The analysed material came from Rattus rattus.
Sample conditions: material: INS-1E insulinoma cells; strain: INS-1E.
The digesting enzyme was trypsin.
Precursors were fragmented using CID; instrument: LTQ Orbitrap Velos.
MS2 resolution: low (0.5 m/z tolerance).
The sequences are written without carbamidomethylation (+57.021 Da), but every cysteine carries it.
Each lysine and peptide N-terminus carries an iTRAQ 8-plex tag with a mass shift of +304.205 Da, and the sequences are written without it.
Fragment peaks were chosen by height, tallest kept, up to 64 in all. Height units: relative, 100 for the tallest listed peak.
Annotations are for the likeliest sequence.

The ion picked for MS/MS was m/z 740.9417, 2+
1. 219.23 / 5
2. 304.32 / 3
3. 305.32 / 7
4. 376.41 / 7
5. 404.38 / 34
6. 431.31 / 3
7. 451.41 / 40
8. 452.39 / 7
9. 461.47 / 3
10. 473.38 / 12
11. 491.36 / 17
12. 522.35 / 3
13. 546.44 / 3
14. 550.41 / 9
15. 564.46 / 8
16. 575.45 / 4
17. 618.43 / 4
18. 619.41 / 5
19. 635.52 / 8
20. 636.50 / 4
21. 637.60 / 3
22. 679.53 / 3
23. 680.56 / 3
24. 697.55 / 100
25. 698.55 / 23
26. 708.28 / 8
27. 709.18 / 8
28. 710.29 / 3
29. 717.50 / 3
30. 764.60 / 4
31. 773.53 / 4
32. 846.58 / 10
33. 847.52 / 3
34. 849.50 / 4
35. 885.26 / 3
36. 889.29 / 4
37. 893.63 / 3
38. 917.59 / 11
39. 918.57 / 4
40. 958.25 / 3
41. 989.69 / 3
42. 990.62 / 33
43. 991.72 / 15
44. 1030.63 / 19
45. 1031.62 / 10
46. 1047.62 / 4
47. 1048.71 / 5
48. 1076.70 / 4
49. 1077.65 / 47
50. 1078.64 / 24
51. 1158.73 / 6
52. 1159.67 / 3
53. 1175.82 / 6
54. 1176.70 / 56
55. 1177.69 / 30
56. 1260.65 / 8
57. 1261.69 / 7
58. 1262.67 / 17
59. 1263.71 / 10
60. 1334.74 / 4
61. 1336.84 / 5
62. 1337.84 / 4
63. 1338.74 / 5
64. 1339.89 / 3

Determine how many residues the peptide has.
It contains 8 residues.

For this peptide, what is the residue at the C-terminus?
Lysine, K.

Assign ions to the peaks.
451.41  y1+ +K
564.46  y2+ +I
635.52  y3+ +A
764.60  y4+ +E
893.63  y5+ +E
990.62  y6+ +P
1077.65  y7+ +S
404.38  b1+ +V
491.36  b2+ +S
717.50  b4+ +PE
846.58  b5+ +E
917.59  b6+ +A
1030.63  b7+ +I
546.44  y2-H2O+
618.43  y3-NH3+
473.38  b2-H2O+
376.41  a1+
452.39  y1+ iso1
636.50  y3+ iso1
847.52  b5+ iso1
918.57  b6+ iso1
991.72  y6+ iso1
1031.62  b7+ iso1
1078.64  y7+ iso1

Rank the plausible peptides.
VSPEEAIK
Est. probability: 99%
Could also be: none close

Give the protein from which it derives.
Eukaryotic translation initiation factor 2 subunit 1 (Eif2s1, P68101, Rattus norvegicus), residues 90 to 97.

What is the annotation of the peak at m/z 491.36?
Peak at m/z 491.36, assigned b2+: the first 2 residues (VS), charge 1+.